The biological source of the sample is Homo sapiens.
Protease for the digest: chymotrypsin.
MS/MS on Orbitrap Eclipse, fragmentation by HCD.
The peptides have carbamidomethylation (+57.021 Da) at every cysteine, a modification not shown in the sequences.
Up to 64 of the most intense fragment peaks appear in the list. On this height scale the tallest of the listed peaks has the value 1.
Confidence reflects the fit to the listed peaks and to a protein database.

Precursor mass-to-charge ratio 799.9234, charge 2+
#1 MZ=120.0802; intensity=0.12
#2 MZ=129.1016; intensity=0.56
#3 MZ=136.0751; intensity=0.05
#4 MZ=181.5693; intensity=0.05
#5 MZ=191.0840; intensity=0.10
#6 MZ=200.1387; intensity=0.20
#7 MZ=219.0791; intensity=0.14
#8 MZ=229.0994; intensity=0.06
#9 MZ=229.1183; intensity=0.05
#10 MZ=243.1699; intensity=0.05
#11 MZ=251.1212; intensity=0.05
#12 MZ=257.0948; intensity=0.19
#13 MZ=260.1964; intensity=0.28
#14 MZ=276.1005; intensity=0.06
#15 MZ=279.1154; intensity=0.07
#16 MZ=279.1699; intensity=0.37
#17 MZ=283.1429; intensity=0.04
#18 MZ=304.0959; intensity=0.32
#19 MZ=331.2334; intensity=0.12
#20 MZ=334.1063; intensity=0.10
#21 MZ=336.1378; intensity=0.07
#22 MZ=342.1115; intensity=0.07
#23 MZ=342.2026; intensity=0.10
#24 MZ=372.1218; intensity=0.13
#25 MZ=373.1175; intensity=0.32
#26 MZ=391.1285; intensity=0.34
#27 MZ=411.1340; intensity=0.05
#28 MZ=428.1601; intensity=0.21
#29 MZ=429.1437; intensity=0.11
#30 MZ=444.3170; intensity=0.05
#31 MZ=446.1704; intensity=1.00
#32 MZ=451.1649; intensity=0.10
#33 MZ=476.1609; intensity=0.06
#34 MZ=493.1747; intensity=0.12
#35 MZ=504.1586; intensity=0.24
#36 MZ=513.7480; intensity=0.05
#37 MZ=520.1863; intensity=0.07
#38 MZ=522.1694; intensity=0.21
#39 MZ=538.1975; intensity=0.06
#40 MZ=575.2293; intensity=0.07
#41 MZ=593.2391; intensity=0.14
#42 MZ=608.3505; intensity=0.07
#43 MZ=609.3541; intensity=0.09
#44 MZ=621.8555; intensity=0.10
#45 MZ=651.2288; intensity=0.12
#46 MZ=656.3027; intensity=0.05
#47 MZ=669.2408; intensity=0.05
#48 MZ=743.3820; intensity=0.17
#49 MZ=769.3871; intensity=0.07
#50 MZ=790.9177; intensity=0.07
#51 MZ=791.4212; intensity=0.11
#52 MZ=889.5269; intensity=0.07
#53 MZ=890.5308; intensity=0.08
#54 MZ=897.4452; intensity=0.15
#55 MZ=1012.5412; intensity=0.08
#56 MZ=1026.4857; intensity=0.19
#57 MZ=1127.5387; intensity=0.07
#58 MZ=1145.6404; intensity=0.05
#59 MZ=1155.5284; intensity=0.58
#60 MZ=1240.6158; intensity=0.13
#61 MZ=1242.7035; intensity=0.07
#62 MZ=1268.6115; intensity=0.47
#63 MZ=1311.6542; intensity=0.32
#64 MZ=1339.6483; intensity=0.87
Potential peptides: not identified
Neutral mass: 1597.832 Da